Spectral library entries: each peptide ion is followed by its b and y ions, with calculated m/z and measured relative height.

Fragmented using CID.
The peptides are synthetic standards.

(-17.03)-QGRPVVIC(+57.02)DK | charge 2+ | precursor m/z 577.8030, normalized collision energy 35
169.0608 1 b2
262.1397 21 y2
310.6794 2 b6^2+
325.1619 20 b3
415.7257 6 y7^2+
422.2146 61 b4
493.7762 8 y8^2+
504.7502 8 b9^2+
521.2831 17 b5
522.2869 5 y9^2+
535.2545 51 y4
620.3515 69 b6
634.3229 19 y5
733.3913 100 y6
830.4440 33 y7
893.4662 43 b8
1008.4931 72 b9

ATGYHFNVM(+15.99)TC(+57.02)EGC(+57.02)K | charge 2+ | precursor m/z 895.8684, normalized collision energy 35
364.1649 31 y3
493.2075 12 y4
530.2358 38 b5
631.2542 6 y10^2+
649.7682 12 b11^2+
653.2382 25 y5
677.3042 50 b6
699.7836 75 y11^2+
754.2858 50 y6
781.3152 19 y12^2+
791.3471 31 b7
809.8260 69 y13^2+
822.8156 12 b14^2+
860.3499 31 y14^2+
1000.3896 25 y8
1037.4509 31 b9
1114.4326 75 y9
1138.4987 19 b10
1261.5010 100 y10
1298.5293 19 b11
1398.5599 31 y11
1427.5719 31 b12
1484.5933 6 b13
1644.6239 12 b14

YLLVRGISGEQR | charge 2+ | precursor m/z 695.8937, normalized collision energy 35
277.1547 12 b2
303.1775 57 y2
345.1825 2 y6^2+
390.2387 7 b3
451.7438 1 y8^2+
489.2416 7 y4
501.2780 3 y9^2+
557.8200 5 y10^2+
576.2736 11 y5
645.4083 18 b5
689.3577 3 y6
702.4297 1 b6
746.3792 41 y7
815.5138 10 b7
902.5458 8 b8
959.5673 5 b9
1001.5486 1 y9
1088.6099 100 b10
1216.6685 14 b11

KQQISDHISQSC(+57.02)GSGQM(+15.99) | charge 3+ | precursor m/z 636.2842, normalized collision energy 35
294.1118 2 y2
351.1333 3 y3
419.2143 2 b7^2+
438.1653 2 y4
475.7563 4 b8^2+
495.1868 4 y5
519.2723 2 b9^2+
583.3016 11 b10^2+
604.2452 10 y11^2+
626.8177 20 b11^2+
655.2174 3 y6
700.3624 2 b6
705.2747 1 y13^2+
706.8330 17 b12^2+
735.3437 11 b13^2+
742.2495 4 y7
778.8597 29 b14^2+
807.3705 15 b15^2+
825.8459 1 y15^2+
870.3080 3 y8
871.3997 100 b16^2+
889.8752 3 y16^2+

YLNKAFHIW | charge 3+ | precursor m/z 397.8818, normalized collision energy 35
205.0972 13 y1
228.1237 1 y3^2+
260.1499 2 b4^2+
277.1547 20 b2
295.6685 2 b5^2+
301.6579 1 y4^2+
318.1812 10 y2
337.1765 6 y5^2+
369.2027 9 b6^2+
391.1976 20 b3
437.7321 20 b7^2+
455.2401 1 y3
458.2454 100 y7^2+
494.2742 16 b8^2+
514.7874 56 y8^2+
519.2925 7 b4
590.3297 2 b5
602.3085 6 y4
673.3456 3 y5
874.4570 2 b7